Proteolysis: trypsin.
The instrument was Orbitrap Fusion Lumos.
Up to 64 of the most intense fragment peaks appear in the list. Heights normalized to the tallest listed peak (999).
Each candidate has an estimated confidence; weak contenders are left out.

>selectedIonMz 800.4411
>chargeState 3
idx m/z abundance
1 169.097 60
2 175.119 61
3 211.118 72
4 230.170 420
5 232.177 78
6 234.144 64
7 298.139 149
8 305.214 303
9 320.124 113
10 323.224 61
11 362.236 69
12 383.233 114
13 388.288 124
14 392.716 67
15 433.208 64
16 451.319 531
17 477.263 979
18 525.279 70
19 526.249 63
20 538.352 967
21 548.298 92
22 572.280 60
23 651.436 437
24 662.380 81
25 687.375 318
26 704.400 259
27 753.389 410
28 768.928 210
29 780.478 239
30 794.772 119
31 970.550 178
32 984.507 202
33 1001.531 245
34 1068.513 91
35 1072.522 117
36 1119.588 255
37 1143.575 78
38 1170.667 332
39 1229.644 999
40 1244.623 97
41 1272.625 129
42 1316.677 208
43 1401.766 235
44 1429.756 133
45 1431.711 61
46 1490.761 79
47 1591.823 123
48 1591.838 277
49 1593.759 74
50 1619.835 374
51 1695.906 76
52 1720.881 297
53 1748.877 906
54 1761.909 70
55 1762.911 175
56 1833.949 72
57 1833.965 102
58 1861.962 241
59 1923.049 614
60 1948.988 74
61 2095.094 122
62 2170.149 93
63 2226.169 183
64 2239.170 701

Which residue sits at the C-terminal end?
Lysine, i.e. K.

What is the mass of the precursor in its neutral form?
By the relation M = (m/z − 1.00728) × 3, M is 2398.301 Da.

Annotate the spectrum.
y1 451.319; y2 538.352; y3 651.436; y4 780.478; y5 970.550; y7 1170.667; y12 1695.906; y14 1923.049; b1 362.236; b2 477.263; b3 548.298; b4 704.400; b7 1001.531; b9 1229.644; b10 1316.677; b11 1429.756; b12 1619.835; b13 1748.877; b14 1861.962; b15 1948.988; b4-NH3 687.375; b5-NH3++ 392.716; b7-NH3 984.507; a11 1401.766; a12 1591.838; a13 1720.881; a14 1833.965; internal-PA 169.097; internal-PAE 298.139; internal-W[Trp->Kynurenin]E 320.124; internal-LW[Trp->Kynurenin]E 433.208; internal-PAEID 526.249; whole tag 305.214

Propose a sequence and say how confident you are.
[TMTpro]-GDARPAEIDSLW[Trp->Kynurenin]EISK[TMTpro]
P(correct): 90%
Not ruled out: none in contention

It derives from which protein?
NADH dehydrogenase [ubiquinone] flavoprotein 1, mitochondrial (Ndufv1, Q91YT0), residues 402 to 417.

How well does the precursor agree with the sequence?
That is an error of +1.1 ppm, since the calculated m/z is 800.4403.

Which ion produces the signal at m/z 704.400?
The signal at m/z 704.400 is annotated b4: the first 4 residues (GDAR), charge 1+.

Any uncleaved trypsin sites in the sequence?
No missed sites.